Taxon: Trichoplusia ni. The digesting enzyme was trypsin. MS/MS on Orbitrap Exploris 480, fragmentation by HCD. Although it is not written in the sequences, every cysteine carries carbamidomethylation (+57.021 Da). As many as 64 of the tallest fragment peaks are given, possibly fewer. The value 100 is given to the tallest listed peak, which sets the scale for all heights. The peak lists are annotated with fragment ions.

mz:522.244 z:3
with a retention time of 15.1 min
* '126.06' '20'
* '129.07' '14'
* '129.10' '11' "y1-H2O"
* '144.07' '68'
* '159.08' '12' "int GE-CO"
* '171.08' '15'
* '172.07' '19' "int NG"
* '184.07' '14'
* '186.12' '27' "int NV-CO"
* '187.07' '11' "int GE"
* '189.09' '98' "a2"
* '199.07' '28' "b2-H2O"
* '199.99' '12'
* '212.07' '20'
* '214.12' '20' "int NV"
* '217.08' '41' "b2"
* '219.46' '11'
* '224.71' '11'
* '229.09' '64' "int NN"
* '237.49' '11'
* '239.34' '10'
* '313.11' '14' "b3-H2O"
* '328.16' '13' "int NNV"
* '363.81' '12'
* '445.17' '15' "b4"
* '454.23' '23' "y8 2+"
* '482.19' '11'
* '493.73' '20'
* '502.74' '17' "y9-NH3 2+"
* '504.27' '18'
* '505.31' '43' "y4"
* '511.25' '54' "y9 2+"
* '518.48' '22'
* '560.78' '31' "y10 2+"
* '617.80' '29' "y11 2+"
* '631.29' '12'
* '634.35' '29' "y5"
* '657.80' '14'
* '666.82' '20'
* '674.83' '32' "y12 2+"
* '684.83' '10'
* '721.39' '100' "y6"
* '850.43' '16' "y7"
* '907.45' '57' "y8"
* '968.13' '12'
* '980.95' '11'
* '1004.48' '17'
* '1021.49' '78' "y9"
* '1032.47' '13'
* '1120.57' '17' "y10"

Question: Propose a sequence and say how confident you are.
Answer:
  DTNNVNGESETTRK, probability 0.99

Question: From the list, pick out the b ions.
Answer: b2 and b4.